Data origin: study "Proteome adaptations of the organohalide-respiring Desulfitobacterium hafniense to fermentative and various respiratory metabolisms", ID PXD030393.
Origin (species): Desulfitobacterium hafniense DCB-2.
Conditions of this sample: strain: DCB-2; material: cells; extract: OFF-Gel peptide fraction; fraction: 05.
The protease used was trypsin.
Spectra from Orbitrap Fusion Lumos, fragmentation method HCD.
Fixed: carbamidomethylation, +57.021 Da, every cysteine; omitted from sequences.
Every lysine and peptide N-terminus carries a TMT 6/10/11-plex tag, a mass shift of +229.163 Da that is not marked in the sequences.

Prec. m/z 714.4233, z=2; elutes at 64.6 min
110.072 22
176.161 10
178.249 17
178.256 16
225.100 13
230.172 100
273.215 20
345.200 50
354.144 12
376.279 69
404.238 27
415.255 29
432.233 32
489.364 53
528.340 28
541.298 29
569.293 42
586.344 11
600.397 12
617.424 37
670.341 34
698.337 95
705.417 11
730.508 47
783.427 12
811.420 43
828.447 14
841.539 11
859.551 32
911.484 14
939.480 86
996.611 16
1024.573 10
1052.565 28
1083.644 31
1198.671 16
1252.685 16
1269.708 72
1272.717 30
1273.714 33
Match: DSHELQIK - 99%
PTMs: only the fixed ones | Elemental formula: C57[13C]8H108N14[15N]2O19 | Precursor mass error: +9.4 ppm | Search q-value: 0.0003 | From protein: succinate dehydrogenase (Dhaf_0744, B8FW22) | Neutral mass: 1426.832 Da | Order taken from the database: none
Fragment ions:
imm. H	110.072
int(SH)	225.100
cleaved tag	230.172
b1	345.200
int(SHE)	354.144
y1	376.279
a2	404.238
b2	432.233
y2	489.364
a3	541.298
b3	569.293
y3-NH3	600.397
y3	617.424
a4	670.341
b4	698.337
precursor-H2O²⁺	705.417
y4	730.508
a5	783.427
b5	811.420
y5-H2O	841.539
y5	859.551
a6	911.484
b6	939.480
y6	996.611
a7	1024.573
b7	1052.565
y7	1083.644